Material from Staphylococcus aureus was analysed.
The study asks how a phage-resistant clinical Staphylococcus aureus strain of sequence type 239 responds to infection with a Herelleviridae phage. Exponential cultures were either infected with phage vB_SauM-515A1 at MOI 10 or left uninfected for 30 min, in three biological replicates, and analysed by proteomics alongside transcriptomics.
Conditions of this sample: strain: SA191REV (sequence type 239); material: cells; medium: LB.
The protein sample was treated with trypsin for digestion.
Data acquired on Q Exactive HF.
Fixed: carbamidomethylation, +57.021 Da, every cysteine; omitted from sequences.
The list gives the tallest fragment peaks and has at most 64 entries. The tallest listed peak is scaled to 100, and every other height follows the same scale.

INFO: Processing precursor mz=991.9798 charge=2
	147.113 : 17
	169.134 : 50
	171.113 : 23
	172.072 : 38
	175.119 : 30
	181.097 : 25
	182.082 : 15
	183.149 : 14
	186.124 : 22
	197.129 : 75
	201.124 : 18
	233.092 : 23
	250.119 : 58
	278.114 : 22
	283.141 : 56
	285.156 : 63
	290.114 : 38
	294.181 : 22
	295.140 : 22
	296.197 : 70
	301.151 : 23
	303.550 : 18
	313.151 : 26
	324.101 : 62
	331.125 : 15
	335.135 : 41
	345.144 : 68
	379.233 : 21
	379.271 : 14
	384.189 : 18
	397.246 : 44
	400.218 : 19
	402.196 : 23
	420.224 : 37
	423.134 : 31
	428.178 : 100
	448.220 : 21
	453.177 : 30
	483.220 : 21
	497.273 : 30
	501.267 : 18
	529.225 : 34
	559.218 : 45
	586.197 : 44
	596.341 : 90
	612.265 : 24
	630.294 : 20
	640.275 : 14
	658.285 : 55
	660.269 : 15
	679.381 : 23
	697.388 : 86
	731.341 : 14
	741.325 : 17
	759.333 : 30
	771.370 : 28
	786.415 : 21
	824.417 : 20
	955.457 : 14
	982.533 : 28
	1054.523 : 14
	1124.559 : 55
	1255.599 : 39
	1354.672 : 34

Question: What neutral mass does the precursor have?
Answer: 1981.945 Da, where the mass equals 2 times (m/z − 1.00728).

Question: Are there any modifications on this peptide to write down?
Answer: None.

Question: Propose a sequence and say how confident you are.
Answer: DGKPVVTPSQDMVLGNYY (99%)

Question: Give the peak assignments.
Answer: y1 (182.082), b3-H2O (283.141), int LGN (285.156), int PSQ-H2O (295.140), int PVV (296.197), b3 (301.151), int PSQ (313.151), int SQD (331.125), int GNY (335.135), y2 (345.144), int PVVT (397.246), int PSQD (428.178), int LGNY (448.220), b5 (497.273), int PSQDM (559.218), b6 (596.341), y5-NH3 (612.265), int PSQDMV (658.285), b7-H2O (679.381), b7 (697.388), b11 (1124.559), b12 (1255.599), b13 (1354.672)

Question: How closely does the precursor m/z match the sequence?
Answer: The theoretical m/z is 991.9800, which gives an error of -0.2 ppm.

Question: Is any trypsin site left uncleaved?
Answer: None present.